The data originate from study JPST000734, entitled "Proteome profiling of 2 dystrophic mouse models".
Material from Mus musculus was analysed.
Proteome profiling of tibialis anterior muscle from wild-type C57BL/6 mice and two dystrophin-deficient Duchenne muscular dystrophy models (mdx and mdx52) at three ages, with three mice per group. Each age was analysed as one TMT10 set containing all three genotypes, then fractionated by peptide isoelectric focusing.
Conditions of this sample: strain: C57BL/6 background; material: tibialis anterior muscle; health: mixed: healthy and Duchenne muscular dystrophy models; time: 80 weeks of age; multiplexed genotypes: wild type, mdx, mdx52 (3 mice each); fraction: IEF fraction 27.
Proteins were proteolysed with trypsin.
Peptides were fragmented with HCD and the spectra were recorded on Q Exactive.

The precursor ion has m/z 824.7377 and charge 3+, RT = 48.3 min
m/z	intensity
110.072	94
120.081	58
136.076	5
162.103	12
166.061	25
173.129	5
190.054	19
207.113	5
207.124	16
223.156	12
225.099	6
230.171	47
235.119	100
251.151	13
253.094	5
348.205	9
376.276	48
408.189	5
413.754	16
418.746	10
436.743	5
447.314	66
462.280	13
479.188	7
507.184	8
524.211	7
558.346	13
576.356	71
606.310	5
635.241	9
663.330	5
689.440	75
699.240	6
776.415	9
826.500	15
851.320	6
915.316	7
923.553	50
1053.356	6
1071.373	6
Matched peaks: 235.119 is int. PH | 110.072 is H immonium | 689.440 is y4 | 576.356 is y3 | 447.314 is y2 | 120.081 is F immonium | 923.553 is y6 | 376.276 is y1 | 230.171 is cleaved tag | 190.054 is b1 | 413.754 is y5²⁺ | 207.124 is int. PH-CO | 826.500 is y5 | 251.151 is int. HL | 462.280 is y6²⁺ | 558.346 is y3-H2O | 223.156 is int. HL-CO | 348.205 is int. LPH | 635.241 is b5-CH4SO | 507.184 is b4-CH4SO | 915.316 is b7 | 851.320 is b7-CH4SO | 1071.373 is b9-H2O | 225.099 is int. DH-CO | 699.240 is b5 | 253.094 is int. DH
Best hit: [Acetyl]-M[Oxidation]EDHQTDSSISFLPHLEAK[TMT6plex], probability 99%
Chemical formula: C104[13C]4H167N26[15N]O37S
Calculated monoisotopic mass: 2471.1841 Da
Intensity explained: 88%
Cleavages seen: 9 of 18
From protein: Cardiotrophin-1 (Ctf1, A0A0U1RNJ2)
Protein positions: 1-19
Species: Mus musculus
Precursor neutral mass: 2471.191 Da
Order not fixed by the main ion series: E2-Q5, T6-D7, S8-L13